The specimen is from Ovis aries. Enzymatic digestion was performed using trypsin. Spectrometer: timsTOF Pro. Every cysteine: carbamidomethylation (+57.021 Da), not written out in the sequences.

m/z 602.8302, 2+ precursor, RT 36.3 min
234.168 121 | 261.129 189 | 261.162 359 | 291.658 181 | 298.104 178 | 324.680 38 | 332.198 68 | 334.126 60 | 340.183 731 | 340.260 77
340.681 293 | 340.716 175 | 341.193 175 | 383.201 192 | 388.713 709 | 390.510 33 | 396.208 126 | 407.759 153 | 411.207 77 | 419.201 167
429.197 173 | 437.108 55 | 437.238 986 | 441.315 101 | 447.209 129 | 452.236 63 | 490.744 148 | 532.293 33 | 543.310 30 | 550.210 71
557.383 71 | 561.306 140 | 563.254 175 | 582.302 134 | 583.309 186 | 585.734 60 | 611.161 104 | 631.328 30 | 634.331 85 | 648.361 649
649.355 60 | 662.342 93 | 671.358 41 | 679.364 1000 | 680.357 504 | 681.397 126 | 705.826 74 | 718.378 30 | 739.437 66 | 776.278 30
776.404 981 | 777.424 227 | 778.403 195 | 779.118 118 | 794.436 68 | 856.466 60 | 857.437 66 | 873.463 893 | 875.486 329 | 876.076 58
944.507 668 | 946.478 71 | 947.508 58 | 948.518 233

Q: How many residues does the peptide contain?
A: Its length is 10 residues.

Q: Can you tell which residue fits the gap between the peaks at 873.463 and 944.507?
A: It works out to 71.044, which fits alanine (A) (residue mass 71.037).

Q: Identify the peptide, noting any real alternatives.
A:
- FLAPPPPFYR, 99%

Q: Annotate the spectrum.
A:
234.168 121 ? | 261.129 189 ? | 261.162 359 b2 | 291.658 181 ? | 298.104 178 ? | 324.680 38 ? | 332.198 68 b3 | 334.126 60 ? | 340.183 731 y5++ | 340.260 77 ?
340.681 293 ? | 340.716 175 ? | 341.193 175 ? | 383.201 192 ? | 388.713 709 y6++ | 390.510 33 ? | 396.208 126 ? | 407.759 153 ? | 411.207 77 ? | 419.201 167 ?
429.197 173 ? | 437.108 55 ? | 437.238 986 y7++ | 441.315 101 ? | 447.209 129 ? | 452.236 63 ? | 490.744 148 ? | 532.293 33 ? | 543.310 30 ? | 550.210 71 ?
557.383 71 ? | 561.306 140 ? | 563.254 175 ? | 582.302 134 y4 | 583.309 186 ? | 585.734 60 ? | 611.161 104 ? | 631.328 30 ? | 634.331 85 ? | 648.361 649 ?
649.355 60 ? | 662.342 93 y5-NH3 | 671.358 41 ? | 679.364 1000 y5 | 680.357 504 ? | 681.397 126 ? | 705.826 74 ? | 718.378 30 ? | 739.437 66 ? | 776.278 30 ?
776.404 981 y6 | 777.424 227 ? | 778.403 195 ? | 779.118 118 ? | 794.436 68 ? | 856.466 60 ? | 857.437 66 ? | 873.463 893 y7 | 875.486 329 ? | 876.076 58 ?
944.507 668 y8 | 946.478 71 ? | 947.508 58 ? | 948.518 233 ?